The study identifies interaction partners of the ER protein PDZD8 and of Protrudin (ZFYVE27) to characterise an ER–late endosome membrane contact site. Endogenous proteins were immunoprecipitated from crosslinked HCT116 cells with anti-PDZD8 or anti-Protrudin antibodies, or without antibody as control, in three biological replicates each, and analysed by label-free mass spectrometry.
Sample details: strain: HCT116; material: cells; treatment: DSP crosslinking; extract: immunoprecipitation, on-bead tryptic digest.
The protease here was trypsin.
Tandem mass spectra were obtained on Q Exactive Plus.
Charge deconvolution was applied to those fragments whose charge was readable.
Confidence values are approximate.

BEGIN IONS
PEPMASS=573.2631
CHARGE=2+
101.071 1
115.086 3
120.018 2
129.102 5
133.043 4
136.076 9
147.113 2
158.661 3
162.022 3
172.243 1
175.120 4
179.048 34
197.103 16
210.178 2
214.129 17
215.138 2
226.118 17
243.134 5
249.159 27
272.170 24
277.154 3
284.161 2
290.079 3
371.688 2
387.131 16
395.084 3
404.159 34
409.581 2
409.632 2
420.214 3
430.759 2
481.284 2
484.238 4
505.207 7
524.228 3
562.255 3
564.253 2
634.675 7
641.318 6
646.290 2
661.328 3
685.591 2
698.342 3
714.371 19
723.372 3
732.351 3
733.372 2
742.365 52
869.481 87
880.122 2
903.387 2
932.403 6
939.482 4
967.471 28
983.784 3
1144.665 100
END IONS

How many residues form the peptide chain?
The peptide has 10 residues.

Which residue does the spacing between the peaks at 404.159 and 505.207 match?
They sit 101.048 apart, and that matches threonine (T) (residue mass 101.048).

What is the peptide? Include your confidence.
GRPGLC[Carbamidomethyl]TPQC[Carbamidomethyl]
Estimated confidence: near certain

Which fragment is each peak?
{"b7": 742.365, "y1": 179.048, "y3": 404.159, "b9": 967.471, "a7": 714.371, "b2": 214.129, "b2-NH3": 197.103, "y3-NH3": 387.131, "y4": 505.207, "b6": 641.318, "y8": 932.403, "Imm-C(cam)": 133.043, "a9": 939.482, "b9 2+": 484.238, "b8 2+": 420.214, "y2-NH3": 290.079, "b5": 481.284, "b7 2+": 371.688, "parent-H2O 2+": 564.253, "Imm-Q": 101.071}

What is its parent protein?
Peroxisomal leader peptide-processing protease (TYSND1, Q2T9J0), residues 101 to 110.

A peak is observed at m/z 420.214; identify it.
Peak m/z 420.214 -> b8 2+: the first 8 residues (GRPGLCTP), charge 2+.

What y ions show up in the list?
y1, y3, y4 and y8.

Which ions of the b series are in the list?
b2, b5, b6, b7, b8 and b9.